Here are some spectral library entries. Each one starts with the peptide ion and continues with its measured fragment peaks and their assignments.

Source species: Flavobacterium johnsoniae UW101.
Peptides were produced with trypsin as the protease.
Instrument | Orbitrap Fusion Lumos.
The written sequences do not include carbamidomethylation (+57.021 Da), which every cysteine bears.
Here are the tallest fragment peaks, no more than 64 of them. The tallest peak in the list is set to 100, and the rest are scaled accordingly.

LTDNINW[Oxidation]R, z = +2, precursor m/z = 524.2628
110.070: 17
125.106: 9
129.101: 10
136.075: 10
142.122: 21
152.106: 10
169.133: 5
171.076: 4
173.128: 5
175.118: 24 "y1"
183.112: 12
187.143: 40 "a2"
197.128: 6 "b2-H2O"
199.070: 4 "internal TD-H2O"
200.139: 7 "internal NI-CO"
201.122: 5
210.539: 4
215.138: 16 "b2"
217.082: 4 "internal TD"
223.155: 8
226.117: 7
228.133: 4 "internal NI"
238.118: 5
249.158: 6
251.150: 7
262.151: 6
312.155: 6 "b3-H2O"
315.165: 4
331.124: 7 "internal TDN"
342.155: 4
359.181: 29 "y2-H2O"
377.192: 7 "y2"
379.710: 4
381.174: 4
382.423: 4
409.168: 5
444.206: 5 "b4"
453.244: 7
473.222: 6 "y3-H2O"
474.208: 7 "y3-NH3"
489.278: 4
491.234: 39 "y3"
502.766: 10
590.324: 10
594.287: 11
604.318: 20 "y4"
644.336: 5
661.359: 5
701.336: 9 "y5-NH3"
718.360: 50 "y5"
722.341: 4
728.989: 4
734.383: 4
758.411: 9
770.487: 4
815.375: 5 "y6-H2O"
816.363: 9 "y6-NH3"
833.386: 100 "y6"
845.439: 5
916.422: 7 "y7-H2O"
917.415: 9 "y7-NH3"
934.434: 66 "y7"
944.416: 10
946.404: 4
Certainty: very likely, 90%